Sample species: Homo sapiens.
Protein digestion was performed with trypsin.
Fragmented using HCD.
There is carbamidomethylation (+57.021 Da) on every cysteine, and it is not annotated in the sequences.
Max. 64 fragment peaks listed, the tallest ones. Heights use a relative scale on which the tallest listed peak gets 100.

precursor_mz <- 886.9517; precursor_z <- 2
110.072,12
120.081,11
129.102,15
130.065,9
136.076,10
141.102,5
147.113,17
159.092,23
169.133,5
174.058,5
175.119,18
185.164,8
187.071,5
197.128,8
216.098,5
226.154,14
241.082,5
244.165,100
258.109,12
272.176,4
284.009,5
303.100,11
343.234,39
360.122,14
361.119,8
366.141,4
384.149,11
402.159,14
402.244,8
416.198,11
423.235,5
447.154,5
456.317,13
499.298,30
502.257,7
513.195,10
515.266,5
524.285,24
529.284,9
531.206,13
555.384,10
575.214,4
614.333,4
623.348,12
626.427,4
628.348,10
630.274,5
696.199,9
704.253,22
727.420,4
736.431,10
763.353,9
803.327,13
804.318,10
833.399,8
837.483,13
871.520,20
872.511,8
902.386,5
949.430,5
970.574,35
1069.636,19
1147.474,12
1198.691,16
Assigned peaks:
129.102 → y1-H2O
147.113 → y1
169.133 → int. VP-CO
174.058 → b1
187.071 → int. EG
197.128 → int. VP
216.098 → int. SQ
226.154 → y2-H2O
244.165 → y2
258.109 → int. QE
303.100 → b2
343.234 → y3
360.122 → b3
402.159 → int. EGSQ
416.198 → int. VNMA
447.154 → b4
456.317 → y4
555.384 → y5
575.214 → b5
626.427 → y6
704.253 → b6
803.327 → b7
902.386 → b8
970.574 → y9
1069.636 → y10
1147.474 → b10
1198.691 → y11
Candidate sequences:
* [Acetyl]-MEGSQEVVNMAVIVPK 0.99
Mods: acetylation on the N-terminus
Formula: C76H129N19O25S2
Theoretical neutral mass: 1771.8848 Da
Precursor mass error: +2.3 ppm
Bonds covered: 14 of 15
Organism: Homo sapiens
Residues whose order the peaks leave open: N9-M10